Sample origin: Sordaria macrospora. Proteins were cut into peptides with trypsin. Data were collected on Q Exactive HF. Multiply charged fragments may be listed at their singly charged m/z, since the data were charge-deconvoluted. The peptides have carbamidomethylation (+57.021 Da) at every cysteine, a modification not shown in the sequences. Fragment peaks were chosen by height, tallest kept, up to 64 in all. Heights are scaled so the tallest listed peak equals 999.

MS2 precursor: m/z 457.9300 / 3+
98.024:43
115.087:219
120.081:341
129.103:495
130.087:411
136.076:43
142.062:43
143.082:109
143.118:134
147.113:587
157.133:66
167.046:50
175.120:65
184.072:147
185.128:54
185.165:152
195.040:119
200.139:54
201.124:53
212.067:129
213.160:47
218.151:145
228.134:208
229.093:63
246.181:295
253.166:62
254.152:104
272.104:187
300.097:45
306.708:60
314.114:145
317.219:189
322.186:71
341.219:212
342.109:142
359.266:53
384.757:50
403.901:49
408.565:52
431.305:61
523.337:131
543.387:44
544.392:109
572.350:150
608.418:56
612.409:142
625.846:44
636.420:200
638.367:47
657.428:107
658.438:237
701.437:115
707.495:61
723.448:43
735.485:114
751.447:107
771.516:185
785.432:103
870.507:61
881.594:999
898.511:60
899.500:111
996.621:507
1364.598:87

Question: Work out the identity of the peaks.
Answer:
| m/z | ion |
|---|---|
| 147.113 | y1 +K |
| 246.181 | y2 +V |
| 359.266 | y3 +I |
| 612.409 | y6 +PGV |
| 306.708 | y6++ |
| 384.757 | y7++ +R |
| 881.594 | y8 +L |
| 996.621 | y9 +D |
| 572.350 | y10++ +F |
| 229.093 | b2 +NN |
| 129.103 | y1-H2O |
| 130.087 | y1-NH3 |
| 212.067 | b2-NH3 |
| 185.165 | VI-CO internal |
| 213.160 | VI internal |
| 254.152 | PGV internal |
| 120.081 | immonium F |

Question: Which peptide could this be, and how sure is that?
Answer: NNFDLRPGVIVK, probability 0.99

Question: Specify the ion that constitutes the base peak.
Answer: At m/z 881.594: y8, corresponding to the last 8 residues (LRPGVIVK), charge 1+.

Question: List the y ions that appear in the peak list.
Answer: y1, y2, y3, y6, y7, y8, y9 and y10.

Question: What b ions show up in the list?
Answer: b2.

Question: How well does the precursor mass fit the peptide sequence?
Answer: Calc. m/z 457.9296, error +0.8 ppm.